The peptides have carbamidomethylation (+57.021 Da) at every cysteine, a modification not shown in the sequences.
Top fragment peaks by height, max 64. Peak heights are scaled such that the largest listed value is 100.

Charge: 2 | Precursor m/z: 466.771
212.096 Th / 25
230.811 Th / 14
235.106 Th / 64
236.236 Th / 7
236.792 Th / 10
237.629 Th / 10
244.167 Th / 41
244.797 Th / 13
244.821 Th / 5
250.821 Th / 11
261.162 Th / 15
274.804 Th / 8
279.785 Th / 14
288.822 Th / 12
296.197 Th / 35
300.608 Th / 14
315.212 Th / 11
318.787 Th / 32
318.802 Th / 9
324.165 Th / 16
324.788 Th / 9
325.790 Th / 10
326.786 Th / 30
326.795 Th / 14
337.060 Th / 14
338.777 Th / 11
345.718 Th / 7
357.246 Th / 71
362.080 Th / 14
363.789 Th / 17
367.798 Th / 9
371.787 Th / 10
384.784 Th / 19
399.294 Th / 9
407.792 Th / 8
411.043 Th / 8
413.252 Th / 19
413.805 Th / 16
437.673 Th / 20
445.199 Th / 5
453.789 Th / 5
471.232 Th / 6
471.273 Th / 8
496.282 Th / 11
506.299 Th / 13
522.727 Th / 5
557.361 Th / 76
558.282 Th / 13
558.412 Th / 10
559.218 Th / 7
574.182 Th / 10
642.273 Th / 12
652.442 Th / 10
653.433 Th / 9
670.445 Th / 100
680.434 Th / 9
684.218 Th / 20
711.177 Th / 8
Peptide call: DFISLLPK (confidence 0.90)
Intensity explained: 38%
Cleavages seen: 4 of 7
Protein: F-box/WD repeat-containing protein 7 (FBXW7, F1MNN4)
Protein positions: 278-285
Species: Bos taurus
Marked peaks: {"y2": 244.167, "y3": 357.246, "y5": 557.361, "y6": 670.445, "y6-18": 652.442, "y6-17": 653.433, "b4-18": 445.199, "b5-18": 558.282, "a2": 235.106}

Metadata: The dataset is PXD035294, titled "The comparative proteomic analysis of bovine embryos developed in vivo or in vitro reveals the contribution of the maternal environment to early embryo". Organism: Bos taurus. Sample details: material: pool of 4 embryos; time: 8-12 cell stage. The protease here was trypsin. Instrument used: timsTOF.